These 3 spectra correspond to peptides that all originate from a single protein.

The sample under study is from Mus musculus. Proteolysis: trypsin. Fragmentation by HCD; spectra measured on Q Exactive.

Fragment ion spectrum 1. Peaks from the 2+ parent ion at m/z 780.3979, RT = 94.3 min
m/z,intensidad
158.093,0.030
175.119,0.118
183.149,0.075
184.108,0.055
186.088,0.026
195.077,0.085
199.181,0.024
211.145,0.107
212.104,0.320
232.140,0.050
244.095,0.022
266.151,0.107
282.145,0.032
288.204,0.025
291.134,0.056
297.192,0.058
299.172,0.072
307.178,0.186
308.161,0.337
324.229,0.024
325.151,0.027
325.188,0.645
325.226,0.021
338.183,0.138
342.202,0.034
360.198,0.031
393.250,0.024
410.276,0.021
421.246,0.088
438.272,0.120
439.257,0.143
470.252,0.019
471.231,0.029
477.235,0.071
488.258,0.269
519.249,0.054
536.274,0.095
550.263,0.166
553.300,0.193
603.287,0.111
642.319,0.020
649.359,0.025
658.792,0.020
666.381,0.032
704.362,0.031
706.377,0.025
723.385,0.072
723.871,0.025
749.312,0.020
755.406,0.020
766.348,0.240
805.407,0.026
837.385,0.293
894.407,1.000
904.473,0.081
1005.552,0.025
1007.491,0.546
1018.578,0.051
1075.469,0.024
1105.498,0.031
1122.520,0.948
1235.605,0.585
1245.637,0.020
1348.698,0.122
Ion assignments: y1-NH3+ at 158.093 | y1+ at 175.119 | internal PL-CO at 183.149 | a2+ at 184.108 | internal QG at 186.088 | b2-NH3+ at 195.077 | internal PL at 211.145 | b2+ at 212.104 | y2+ at 232.140 | internal DQ at 244.095 | a3+ at 297.192 | b3-H2O+ at 307.178 | b3-NH3+ at 308.161 | internal PLL at 324.229 | b3+ at 325.188 | internal LLD at 342.202 | y3+ at 360.198 | a4+ at 410.276 | b4-NH3+ at 421.246 | b4+ at 438.272 | internal PLLD at 439.257 | y4-NH3+ at 471.231 | y4+ at 488.258 | b5-NH3+ at 536.274 | b5+ at 553.300 | y5+ at 603.287 | b6-NH3+ at 649.359 | b6+ at 666.381 | b7-NH3+ at 706.377 | y6+ at 766.348 | y7+ at 837.385 | y8+ at 894.407 | y9+ at 1007.491 | y10-NH3+ at 1105.498 | y10+ at 1122.520 | y11+ at 1235.605 | y12+ at 1348.698
Match: NPLLDLGAYDQQGR (very strong, 99%)
Likely co-fragmented peptide: LGEWAVVTGGTDGIGK/2 at m/z 780.41, with y8+ at 704.362 | b7+ at 755.406 | y9+ at 805.407 | y10+ at 904.473

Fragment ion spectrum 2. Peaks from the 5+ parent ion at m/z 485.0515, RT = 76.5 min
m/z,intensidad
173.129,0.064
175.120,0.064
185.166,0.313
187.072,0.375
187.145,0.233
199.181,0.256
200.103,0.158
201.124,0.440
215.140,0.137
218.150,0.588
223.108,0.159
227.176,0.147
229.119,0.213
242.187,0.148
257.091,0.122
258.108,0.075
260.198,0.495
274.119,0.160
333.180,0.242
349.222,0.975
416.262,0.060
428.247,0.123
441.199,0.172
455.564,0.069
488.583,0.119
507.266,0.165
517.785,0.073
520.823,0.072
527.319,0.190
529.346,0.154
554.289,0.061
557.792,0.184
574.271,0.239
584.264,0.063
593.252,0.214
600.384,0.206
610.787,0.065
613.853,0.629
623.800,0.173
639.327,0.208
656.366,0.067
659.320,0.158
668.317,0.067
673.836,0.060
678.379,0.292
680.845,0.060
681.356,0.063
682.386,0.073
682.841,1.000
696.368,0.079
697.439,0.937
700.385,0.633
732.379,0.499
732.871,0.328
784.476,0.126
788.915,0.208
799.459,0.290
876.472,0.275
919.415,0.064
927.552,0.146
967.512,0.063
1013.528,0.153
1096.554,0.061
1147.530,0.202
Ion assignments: b2+ at 187.072 | y2-NH3+ at 201.124 | y2+ at 218.150 | b3+ at 258.108 | y3+ at 333.180 | y4-H2O+ at 428.247 | y12+++ at 455.564 | y13+++ at 488.583 | y9++ at 507.266 | y10++ at 557.792 | y11++ at 639.327 | b19+++ at 659.320 | y12-H2O++ at 673.836 | y6+ at 682.386 | y12++ at 682.841 | y13++ at 732.379 | y14++ at 788.915 | y8+ at 876.472 | y9+ at 1013.528 | y10-H2O+ at 1096.554
Match: ADAQGSTTLLVSYTHGHVHLDAK (very strong, 99%)

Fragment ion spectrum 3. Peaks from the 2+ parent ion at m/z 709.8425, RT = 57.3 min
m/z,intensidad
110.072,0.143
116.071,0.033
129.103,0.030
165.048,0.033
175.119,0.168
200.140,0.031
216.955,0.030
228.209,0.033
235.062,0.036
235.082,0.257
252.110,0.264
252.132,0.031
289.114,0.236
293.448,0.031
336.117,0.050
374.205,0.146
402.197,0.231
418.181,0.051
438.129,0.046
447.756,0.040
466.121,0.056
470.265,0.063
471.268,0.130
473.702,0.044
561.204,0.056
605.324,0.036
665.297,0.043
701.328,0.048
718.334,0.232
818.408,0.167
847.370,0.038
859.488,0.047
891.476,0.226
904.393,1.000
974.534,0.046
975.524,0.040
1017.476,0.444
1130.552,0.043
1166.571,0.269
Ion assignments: y1+ at 175.119 | b3+ at 289.114 | a4+ at 374.205 | b4+ at 402.197 | y4+ at 471.268 | prec-NH3++ at 701.328 | y6+ at 718.334 | y7+ at 847.370 | y8+ at 904.393 | y9+ at 1017.476 | y10+ at 1130.552
Match: SSNLLGEC(+57.02)SPAQR (very strong, 99%)

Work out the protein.
Nuclear pore membrane glycoprotein 210 (Nup210, Q9QY81).